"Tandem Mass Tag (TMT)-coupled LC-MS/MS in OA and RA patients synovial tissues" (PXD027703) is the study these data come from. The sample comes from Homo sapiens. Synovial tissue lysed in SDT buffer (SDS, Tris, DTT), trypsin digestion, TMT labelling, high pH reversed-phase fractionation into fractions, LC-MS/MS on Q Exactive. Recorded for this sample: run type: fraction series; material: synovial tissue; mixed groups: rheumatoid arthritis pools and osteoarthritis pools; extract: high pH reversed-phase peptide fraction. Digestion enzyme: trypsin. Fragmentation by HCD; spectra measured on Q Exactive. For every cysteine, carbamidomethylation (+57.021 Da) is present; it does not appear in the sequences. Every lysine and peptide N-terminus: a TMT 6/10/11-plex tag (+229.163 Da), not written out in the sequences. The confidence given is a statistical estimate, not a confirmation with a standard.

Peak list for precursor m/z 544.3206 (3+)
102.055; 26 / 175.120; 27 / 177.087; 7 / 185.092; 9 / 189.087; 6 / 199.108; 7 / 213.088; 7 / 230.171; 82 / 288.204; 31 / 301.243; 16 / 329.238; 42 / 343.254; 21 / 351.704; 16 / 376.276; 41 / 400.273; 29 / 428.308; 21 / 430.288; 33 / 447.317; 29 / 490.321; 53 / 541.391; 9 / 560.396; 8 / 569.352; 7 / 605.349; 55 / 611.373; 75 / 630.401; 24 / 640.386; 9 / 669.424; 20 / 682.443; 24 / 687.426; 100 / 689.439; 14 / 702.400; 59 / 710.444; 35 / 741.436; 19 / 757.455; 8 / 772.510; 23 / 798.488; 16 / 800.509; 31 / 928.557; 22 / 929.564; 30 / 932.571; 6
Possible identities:
1. VTISGLEPDNK, 99%
Precursor error: +3.5 ppm; Source protein: Tenascin-X (TNXB, P22105); Neutral mass: 1629.940 Da; Order taken from the database: I3-S4
Peak labels:
* 102.055 = imm(E)
* 185.092 = internal PD-CO
* 213.088 = internal PD
* 230.171 = whole tag
* 301.243 = a_1
* 329.238 = b_1
* 351.704 = y_4^2+
* 376.276 = y_1
* 430.288 = b_2
* 490.321 = y_2
* 605.349 = y_3
* 630.401 = b_4
* 687.426 = b_5
* 702.400 = y_4
* 772.510 = a_6
* 800.509 = b_6